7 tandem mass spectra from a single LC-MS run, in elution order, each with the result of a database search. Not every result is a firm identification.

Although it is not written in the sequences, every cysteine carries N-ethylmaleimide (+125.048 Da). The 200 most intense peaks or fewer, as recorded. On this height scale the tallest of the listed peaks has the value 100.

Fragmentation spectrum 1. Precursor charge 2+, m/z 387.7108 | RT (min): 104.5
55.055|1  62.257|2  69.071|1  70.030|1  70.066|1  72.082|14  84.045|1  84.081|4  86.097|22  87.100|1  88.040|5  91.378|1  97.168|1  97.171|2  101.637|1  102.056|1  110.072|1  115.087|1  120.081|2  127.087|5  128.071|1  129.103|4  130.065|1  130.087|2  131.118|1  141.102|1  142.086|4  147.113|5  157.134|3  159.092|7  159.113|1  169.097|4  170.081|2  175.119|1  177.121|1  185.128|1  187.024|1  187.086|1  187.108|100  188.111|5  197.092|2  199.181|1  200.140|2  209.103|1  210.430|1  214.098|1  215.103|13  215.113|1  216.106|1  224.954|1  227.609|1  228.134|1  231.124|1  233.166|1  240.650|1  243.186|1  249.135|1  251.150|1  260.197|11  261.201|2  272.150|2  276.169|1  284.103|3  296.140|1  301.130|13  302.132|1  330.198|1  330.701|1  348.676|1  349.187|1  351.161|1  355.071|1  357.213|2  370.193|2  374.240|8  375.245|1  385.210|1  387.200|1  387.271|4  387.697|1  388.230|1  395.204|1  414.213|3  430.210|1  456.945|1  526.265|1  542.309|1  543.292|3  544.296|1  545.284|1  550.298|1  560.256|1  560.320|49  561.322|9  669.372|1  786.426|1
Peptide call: unknown

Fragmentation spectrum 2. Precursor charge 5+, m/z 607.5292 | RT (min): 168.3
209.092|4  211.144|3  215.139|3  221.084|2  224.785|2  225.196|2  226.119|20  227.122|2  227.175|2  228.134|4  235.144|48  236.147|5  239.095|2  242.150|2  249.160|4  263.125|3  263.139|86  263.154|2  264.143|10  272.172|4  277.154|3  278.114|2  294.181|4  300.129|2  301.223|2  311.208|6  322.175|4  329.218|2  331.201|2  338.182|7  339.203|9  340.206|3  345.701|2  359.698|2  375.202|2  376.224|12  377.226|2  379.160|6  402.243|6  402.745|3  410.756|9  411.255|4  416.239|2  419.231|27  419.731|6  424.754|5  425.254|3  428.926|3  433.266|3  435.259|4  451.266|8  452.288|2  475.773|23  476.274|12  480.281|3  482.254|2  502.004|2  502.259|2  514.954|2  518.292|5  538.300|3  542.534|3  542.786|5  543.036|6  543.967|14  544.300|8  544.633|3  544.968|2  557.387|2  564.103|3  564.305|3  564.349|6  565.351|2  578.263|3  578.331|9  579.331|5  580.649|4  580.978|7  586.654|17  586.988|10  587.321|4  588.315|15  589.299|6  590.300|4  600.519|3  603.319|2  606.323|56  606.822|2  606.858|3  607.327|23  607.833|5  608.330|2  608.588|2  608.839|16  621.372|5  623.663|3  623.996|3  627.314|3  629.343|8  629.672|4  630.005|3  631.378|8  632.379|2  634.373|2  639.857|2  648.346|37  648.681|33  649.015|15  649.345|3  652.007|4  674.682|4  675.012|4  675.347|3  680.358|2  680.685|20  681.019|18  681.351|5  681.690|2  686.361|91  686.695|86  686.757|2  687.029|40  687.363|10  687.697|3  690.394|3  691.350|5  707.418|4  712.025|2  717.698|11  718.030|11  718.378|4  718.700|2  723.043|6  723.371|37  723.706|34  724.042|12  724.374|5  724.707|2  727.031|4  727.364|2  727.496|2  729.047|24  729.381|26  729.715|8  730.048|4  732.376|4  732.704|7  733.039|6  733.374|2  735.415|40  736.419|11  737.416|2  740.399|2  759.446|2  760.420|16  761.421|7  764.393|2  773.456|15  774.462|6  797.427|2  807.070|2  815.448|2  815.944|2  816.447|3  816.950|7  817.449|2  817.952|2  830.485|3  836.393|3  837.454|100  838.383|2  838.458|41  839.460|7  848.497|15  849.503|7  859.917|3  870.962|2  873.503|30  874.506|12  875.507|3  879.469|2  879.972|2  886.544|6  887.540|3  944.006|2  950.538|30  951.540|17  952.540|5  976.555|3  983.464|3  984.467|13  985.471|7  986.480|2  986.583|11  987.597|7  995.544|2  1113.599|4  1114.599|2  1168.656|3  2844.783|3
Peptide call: VTHLLGNIQNGQQSEEARQMAAVLLRR picked at isotope +1 0.90 / VTHLLGNIQN[+0.9840]GQQSEEARQMAAVLLRR 0.10
Peak labels (first sequence): 557.387: y4; 727.496: y6; 428.926: y11+++; 514.954: y13+++; 815.448: y14++; 543.967: y14+++; 879.469: y15++; 586.654: y15+++; 629.343: y16+++; 648.346: y17+++; 686.361: y18+++; 729.047: y19+++; 338.182: b3; 451.266: b4; 564.349: b5; 621.372: b6; 735.415: b7; 848.497: b8; 424.754: b8++; 976.555: b9; 634.373: y11-NH3++; 870.962: y15-NH3++; 359.698: b7-NH3++; 830.485: b8-H2O; 416.239: b8-NH3++; 707.418: a7; 607.327: p^5; 242.150: internal AAV; 300.129: internal QNG; 425.254: b8++ 13C; 544.300: y14+++ 13C; 544.633: y14+++ 13C2; 544.968: y14+++ 13C3; 565.351: b5 13C; 586.988: y15+++ 13C; 587.321: y15+++ 13C2; 629.672: y16+++ 13C; 630.005: y16+++ 13C2; 648.681: y17+++ 13C; 649.015: y17+++ 13C2; 649.345: y17+++ 13C3; 686.695: y18+++ 13C; 687.029: y18+++ 13C2; 687.363: y18+++ 13C3; 729.381: y19+++ 13C; 729.715: y19+++ 13C2; 730.048: y19+++ 13C3; 736.419: b7 13C; 737.416: b7 13C2; 815.944: y14++ 13C; 816.447: y14++ 13C2; 849.503: b8 13C; 879.972: y15++ 13C

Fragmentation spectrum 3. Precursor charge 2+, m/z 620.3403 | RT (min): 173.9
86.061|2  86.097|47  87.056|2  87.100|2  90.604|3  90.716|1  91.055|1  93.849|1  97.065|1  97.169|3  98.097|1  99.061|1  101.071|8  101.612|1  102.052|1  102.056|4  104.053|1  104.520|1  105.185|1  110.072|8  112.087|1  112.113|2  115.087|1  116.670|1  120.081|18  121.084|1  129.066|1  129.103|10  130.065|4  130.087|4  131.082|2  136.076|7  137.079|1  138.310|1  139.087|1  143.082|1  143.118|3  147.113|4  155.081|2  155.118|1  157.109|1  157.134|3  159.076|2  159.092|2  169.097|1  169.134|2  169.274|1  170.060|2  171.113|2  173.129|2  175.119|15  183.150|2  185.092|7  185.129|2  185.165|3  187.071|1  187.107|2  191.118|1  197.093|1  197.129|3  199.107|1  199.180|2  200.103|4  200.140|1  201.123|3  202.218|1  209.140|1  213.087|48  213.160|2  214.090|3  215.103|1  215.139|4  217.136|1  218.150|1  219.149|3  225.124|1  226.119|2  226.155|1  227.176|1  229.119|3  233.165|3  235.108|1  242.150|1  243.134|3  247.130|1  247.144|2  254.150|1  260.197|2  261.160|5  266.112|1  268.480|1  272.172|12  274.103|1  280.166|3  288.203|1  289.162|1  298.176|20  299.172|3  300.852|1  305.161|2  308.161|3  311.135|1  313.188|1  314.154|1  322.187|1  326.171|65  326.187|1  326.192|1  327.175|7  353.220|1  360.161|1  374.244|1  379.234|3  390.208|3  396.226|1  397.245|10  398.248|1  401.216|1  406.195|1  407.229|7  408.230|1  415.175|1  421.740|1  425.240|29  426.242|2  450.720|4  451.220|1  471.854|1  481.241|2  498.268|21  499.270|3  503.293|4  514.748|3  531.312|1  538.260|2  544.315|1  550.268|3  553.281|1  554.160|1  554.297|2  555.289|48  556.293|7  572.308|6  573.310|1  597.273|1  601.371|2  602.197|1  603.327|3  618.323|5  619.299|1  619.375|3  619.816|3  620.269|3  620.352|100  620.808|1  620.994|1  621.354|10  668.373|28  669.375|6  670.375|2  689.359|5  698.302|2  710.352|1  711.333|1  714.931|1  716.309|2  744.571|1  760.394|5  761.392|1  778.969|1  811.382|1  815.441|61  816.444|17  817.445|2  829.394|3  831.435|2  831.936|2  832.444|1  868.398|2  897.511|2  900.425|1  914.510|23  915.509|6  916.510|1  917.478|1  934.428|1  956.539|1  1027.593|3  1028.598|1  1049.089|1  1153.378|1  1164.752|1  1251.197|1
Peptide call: [+26.0157]-EGLVFLGPPER 0.85
Peak labels: 175.119: y1; 401.216: y3; 498.268: y4; 555.289: y5; 668.373: y6; 815.441: y7; 914.510: y8; 1027.593: y9; 213.087: b2; 326.171: b3; 425.240: b4; 572.308: b5; 157.109: y1-H2O; 481.241: y4-NH3; 538.260: y5-NH3; 308.161: b3-H2O; 407.229: b4-H2O; 554.297: b5-H2O; 185.092: a2; 298.176: a3; 397.245: a4; 544.315: a5; 143.118: internal GL-CO; 155.081: internal GP; 171.113: internal GL; 185.165: internal LV-CO; 213.160: internal LV; 219.149: internal VF-CO; 233.165: internal FL-CO; 247.144: internal VF; 261.160: internal FL; 86.097: imm. L/I; 102.056: imm. E; 112.087: imm. R-NH3; 120.081: imm. F; 87.100: imm. L/I 13C; 121.084: imm. F 13C; 214.090: b2 13C; 327.175: b3 13C; 398.248: a4 13C; 408.230: b4-H2O 13C; 426.242: b4 13C; 499.270: y4 13C; 556.293: y5 13C; 573.310: b5 13C; 669.375: y6 13C; 670.375: y6 13C2; 816.444: y7 13C; 817.445: y7 13C2; 915.509: y8 13C; 916.510: y8 13C2; 1028.598: y9 13C

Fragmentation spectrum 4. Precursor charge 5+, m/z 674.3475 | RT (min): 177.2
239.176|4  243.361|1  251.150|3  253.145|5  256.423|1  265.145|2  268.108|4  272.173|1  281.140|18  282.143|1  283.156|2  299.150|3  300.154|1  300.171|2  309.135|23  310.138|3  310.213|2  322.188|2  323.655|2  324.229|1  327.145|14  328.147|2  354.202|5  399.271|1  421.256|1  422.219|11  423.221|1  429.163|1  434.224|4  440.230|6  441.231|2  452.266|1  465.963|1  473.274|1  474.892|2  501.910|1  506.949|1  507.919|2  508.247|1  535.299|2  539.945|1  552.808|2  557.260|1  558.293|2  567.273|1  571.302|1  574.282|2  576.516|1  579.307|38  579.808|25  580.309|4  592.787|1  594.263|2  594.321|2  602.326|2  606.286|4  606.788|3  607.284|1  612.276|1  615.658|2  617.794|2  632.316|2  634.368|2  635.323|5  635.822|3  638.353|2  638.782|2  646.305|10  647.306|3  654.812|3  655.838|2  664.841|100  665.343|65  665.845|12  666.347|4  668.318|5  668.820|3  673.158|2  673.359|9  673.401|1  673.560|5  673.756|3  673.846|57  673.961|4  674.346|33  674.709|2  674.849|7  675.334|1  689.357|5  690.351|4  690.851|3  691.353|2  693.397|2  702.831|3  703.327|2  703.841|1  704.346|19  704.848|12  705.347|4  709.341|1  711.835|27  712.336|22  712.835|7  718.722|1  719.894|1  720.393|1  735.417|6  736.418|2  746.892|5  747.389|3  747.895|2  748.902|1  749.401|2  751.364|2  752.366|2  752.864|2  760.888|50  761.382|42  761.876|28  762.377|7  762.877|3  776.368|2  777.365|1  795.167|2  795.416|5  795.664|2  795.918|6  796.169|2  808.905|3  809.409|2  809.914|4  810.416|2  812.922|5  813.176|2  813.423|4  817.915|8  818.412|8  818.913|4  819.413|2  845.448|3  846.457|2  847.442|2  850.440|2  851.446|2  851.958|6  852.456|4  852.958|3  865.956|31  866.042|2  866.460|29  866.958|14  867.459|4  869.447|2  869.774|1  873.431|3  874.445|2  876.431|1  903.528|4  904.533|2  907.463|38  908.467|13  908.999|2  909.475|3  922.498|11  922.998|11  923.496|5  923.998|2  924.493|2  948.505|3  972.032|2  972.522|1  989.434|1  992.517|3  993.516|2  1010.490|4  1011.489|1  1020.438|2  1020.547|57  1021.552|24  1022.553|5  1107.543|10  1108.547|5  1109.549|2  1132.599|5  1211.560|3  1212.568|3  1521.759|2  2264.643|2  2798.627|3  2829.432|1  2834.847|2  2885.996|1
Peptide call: FRVNDITCHPVLPLLVSTSHHNLPDSEAK picked at isotope +3 0.99
Peak labels: 434.224: y4; 646.305: y6; 323.655: y6++; 873.431: y8; 1010.490: y9; 574.282: y10++; 617.794: y11++; 668.318: y12++; 711.835: y13++; 474.892: y13+++; 507.919: y14+++; 817.915: y15++; 874.445: y16++; 615.658: y17+++; 718.722: y20+++; 632.316: b5; 1211.560: b9; 606.286: b9++; 654.812: b10++; 704.346: b11++; 760.888: b12++; 539.945: b13+++; 865.956: b14++; 922.498: b15++; 972.032: b16++; 869.447: b22+++; 702.831: y13-H2O++; 808.905: y15-H2O++; 1020.547: y19-NH3++; 310.213: internal PVL; 324.229: internal LPL; 429.163: internal PDSE; 606.788: b9++ 13C; 607.284: b9++ 13C2; 647.306: y6 13C; 668.820: y12++ 13C; 703.327: y13-H2O++ 13C; 704.848: b11++ 13C; 705.347: b11++ 13C2; 712.336: y13++ 13C; 712.835: y13++ 13C2; 761.382: b12++ 13C; 809.409: y15-H2O++ 13C; 809.914: y15-H2O++ 13C2; 810.416: y15-H2O++ 13C3; 818.412: y15++ 13C; 818.913: y15++ 13C2; 819.413: y15++ 13C3; 866.460: b14++ 13C; 866.958: b14++ 13C2; 867.459: b14++ 13C3; 869.774: b22+++ 13C; 922.998: b15++ 13C; 923.496: b15++ 13C2; 923.998: b15++ 13C3; 1011.489: y9 13C; 1212.568: b9 13C

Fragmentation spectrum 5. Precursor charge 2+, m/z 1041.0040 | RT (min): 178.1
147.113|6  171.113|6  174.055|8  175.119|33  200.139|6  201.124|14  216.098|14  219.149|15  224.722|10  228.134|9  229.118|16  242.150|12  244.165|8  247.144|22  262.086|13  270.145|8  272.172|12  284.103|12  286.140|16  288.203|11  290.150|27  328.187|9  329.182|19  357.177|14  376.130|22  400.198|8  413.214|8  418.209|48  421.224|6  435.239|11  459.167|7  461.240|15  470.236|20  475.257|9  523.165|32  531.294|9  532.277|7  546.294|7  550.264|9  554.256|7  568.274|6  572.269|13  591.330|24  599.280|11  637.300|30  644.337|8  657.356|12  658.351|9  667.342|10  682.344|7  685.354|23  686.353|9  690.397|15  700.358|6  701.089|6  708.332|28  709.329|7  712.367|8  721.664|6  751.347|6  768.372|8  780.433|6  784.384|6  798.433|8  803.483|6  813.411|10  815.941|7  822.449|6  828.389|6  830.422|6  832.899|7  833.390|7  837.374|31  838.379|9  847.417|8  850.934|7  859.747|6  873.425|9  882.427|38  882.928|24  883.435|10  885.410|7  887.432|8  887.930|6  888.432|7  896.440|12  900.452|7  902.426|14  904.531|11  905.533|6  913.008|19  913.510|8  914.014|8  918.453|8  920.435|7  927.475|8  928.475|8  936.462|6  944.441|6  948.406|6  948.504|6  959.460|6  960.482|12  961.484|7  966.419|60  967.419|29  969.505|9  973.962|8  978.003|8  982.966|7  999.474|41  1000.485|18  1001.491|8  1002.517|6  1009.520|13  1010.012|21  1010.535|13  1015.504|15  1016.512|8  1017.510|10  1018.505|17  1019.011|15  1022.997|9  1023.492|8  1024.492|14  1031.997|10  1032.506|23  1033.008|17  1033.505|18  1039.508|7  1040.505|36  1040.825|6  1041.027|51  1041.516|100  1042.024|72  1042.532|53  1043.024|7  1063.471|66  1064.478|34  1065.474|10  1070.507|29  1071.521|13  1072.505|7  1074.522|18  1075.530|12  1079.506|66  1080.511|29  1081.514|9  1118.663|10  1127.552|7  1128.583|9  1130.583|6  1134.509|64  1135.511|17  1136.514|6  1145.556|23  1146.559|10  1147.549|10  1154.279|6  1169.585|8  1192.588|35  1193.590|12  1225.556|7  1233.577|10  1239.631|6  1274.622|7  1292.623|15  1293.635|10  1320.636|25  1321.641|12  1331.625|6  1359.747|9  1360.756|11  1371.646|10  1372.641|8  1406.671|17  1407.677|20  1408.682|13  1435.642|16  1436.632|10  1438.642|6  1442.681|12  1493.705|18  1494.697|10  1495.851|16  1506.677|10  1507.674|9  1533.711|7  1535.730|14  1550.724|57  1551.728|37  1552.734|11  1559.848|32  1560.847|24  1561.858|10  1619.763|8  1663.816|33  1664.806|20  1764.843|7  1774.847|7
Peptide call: VW[+3.9949]QLGSNFANFTLEGHEK 0.90
Peak labels: 147.113: y1; 413.214: y3; 470.236: y4; 599.280: y5; 712.367: y6; 813.411: y7; 960.482: y8; 1074.522: y9; 1145.556: y10; 1292.623: y11; 1406.671: y12; 1493.705: y13; 1550.724: y14; 1663.816: y15; 896.440: y16++; 290.150: b2; 418.209: b3; 531.294: b4; 936.462: b8; 1127.552: y10-H2O; 1274.622: y11-H2O; 1533.711: y14-NH3; 1774.847: y16-NH3; 887.432: y16-H2O++; 982.966: y17-NH3++; 400.198: b3-H2O; 918.453: b8-H2O; 1031.997: p-H2O++; 887.930: y16-H2O++ 13C; 888.432: y16-H2O++ 13C2; 961.484: y8 13C; 1032.506: p-H2O++ 13C; 1033.008: p-H2O++ 13C2; 1033.505: p-H2O++ 13C3; 1075.530: y9 13C; 1146.559: y10 13C; 1293.635: y11 13C; 1407.677: y12 13C; 1408.682: y12 13C2; 1494.697: y13 13C; 1551.728: y14 13C; 1552.734: y14 13C2; 1664.806: y15 13C

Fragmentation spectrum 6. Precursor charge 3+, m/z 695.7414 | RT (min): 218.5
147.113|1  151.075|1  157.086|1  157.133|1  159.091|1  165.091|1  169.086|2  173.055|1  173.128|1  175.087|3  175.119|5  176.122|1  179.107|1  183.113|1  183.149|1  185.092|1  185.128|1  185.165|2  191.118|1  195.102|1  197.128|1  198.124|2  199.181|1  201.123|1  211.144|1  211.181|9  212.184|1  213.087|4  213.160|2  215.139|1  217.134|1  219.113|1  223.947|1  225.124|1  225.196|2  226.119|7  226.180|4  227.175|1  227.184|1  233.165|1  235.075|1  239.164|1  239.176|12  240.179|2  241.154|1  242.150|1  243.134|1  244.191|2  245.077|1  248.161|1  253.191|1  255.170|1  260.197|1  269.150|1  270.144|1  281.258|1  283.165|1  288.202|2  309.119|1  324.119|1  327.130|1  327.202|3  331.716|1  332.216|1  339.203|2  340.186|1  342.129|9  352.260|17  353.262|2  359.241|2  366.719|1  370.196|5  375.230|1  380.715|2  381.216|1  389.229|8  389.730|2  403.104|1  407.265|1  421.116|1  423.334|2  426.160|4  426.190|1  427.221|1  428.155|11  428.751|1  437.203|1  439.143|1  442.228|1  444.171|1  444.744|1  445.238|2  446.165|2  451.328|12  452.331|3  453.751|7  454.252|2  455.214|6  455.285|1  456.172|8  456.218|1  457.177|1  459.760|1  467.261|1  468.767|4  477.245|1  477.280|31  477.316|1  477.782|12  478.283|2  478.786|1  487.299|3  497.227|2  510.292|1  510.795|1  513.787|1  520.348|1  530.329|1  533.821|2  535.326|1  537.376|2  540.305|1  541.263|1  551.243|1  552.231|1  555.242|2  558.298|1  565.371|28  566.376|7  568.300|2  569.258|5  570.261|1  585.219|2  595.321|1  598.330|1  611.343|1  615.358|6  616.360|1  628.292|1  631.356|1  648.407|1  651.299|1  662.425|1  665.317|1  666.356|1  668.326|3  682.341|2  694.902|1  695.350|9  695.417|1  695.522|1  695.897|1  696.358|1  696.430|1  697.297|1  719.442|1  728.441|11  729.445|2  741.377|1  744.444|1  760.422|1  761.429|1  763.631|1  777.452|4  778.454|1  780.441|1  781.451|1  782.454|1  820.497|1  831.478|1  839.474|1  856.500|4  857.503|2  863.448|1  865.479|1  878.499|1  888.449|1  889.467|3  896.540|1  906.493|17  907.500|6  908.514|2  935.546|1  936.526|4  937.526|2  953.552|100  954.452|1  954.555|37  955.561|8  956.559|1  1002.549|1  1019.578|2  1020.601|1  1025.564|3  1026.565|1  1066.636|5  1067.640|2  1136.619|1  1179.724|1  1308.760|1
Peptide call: [+26.0157]-LVLVNPDELLPQLQQALR 0.85
Peak labels: 175.119: y1; 288.202: y2; 359.241: y3; 487.299: y4; 615.358: y5; 728.441: y6; 856.500: y7; 428.751: y7++; 953.552: y8; 477.280: y8++; 1066.636: y9; 533.821: y9++; 1179.724: y10; 1308.760: y11; 239.176: b2; 352.260: b3; 451.328: b4; 565.371: b5; 662.425: b6; 777.452: b7; 906.493: b8; 1019.578: b9; 598.330: y5-NH3; 839.474: y7-NH3; 936.526: y8-NH3; 468.767: y8-NH3++; 760.422: b7-NH3; 889.467: b8-NH3; 1002.549: b9-NH3; 211.181: a2; 423.334: a4; 537.376: a5; 878.499: a8; 157.133: internal AL-CO; 183.149: internal LP-CO; 185.092: internal PD-CO; 185.128: internal AL; 185.165: internal VL-CO; 198.124: internal PQ-CO; 199.181: internal LL-CO; 211.144: internal LP; 213.087: internal PD; 213.160: internal VL; 215.139: internal EL-CO; 225.124: internal EL-H2O; 226.119: internal PQ; 227.175: internal LL; 242.150: internal QL; 243.134: internal EL; 245.077: internal DE; 324.119: internal PDE-H2O; 327.130: internal NPD; 327.202: internal LVN; 339.203: internal LPQ; 342.129: internal PDE; 455.214: internal PDEL; 456.172: internal NPDE; 467.261: internal PQLQ; 568.300: internal PDELL; 595.321: internal PQLQQ; 666.356: internal PQLQQA; 176.122: y1 13C; 212.184: a2 13C; 240.179: b2 13C; 353.262: b3 13C; 452.331: b4 13C; 456.218: internal PDEL 13C; 457.177: internal NPDE 13C; 477.782: y8++ 13C; 478.283: y8++ 13C2; 478.786: y8++ 13C3; 566.376: b5 13C; 616.360: y5 13C; 729.445: y6 13C; 778.454: b7 13C; 857.503: y7 13C; 907.500: b8 13C; 937.526: y8-NH3 13C; 954.555: y8 13C; 955.561: y8 13C2; 956.559: y8 13C3; 1067.640: y9 13C

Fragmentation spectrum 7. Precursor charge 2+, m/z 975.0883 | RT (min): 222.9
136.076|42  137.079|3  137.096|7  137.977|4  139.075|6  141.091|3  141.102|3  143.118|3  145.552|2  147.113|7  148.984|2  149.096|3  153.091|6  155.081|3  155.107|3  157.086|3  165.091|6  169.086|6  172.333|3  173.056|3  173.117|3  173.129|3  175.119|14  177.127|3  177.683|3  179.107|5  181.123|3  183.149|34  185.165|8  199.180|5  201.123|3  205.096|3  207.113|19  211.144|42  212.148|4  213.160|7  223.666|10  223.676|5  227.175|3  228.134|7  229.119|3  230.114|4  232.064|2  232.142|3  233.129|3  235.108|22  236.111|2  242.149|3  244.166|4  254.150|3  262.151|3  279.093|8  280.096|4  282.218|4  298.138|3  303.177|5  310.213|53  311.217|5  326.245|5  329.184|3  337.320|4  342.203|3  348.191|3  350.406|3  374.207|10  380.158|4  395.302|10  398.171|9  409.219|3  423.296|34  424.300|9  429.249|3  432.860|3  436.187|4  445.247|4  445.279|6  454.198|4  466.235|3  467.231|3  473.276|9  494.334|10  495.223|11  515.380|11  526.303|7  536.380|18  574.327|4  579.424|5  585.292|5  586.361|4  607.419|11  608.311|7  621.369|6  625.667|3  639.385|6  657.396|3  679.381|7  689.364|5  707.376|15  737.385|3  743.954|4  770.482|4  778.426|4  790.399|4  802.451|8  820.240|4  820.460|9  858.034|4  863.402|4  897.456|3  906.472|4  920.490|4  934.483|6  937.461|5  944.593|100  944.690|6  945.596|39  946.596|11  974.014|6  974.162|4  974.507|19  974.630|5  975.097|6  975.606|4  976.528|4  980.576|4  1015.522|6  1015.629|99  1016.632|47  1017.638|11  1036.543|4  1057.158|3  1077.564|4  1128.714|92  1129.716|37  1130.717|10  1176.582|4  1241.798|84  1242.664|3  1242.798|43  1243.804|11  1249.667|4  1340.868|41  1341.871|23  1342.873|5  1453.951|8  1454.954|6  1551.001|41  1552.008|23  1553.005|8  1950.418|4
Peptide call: SFYPIVLIAPLLLVFSR picked at isotope +1 0.99
Peak labels: 175.119: y1; 262.151: y2; 409.219: y3; 621.369: y5; 944.593: y8; 1015.629: y9; 1128.714: y10; 1241.798: y11; 1340.868: y12; 1453.951: y13; 1551.001: y14; 235.108: b2; 398.171: b3; 495.223: b4; 608.311: b5; 707.376: b6; 820.460: b7; 380.158: b3-H2O; 689.364: b6-H2O; 802.451: b7-H2O; 207.113: a2; 467.231: a4; 679.381: a6; 183.149: internal PI-CO; 185.165: internal IV-CO; 199.180: internal LI-CO; 211.144: internal PI; 213.160: internal IV; 227.175: internal LI; 310.213: internal PIV; 326.245: internal IVL; 374.207: internal YPI; 423.296: internal PIVL; 473.276: internal YPIV; 536.380: internal PIVLI; 607.419: internal PIVLIA; 136.076: imm. Y; 137.079: imm. Y 13C; 212.148: internal PI 13C; 236.111: b2 13C; 311.217: internal PIV 13C; 424.300: internal PIVL 13C; 945.596: y8 13C; 946.596: y8 13C2; 1016.632: y9 13C; 1017.638: y9 13C2; 1129.716: y10 13C; 1130.717: y10 13C2; 1242.798: y11 13C; 1243.804: y11 13C2; 1341.871: y12 13C; 1342.873: y12 13C2; 1454.954: y13 13C; 1552.008: y14 13C; 1553.005: y14 13C2

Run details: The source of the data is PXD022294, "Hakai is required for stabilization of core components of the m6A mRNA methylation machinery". Sampled organism(s): Drosophila melanogaster. Recorded for this sample: strain: S2R+; material: cells; genotype: control knockdown (lacZ dsRNA). Enzymatic digestion was performed using trypsin. Acquisition: HCD on Q Exactive Plus.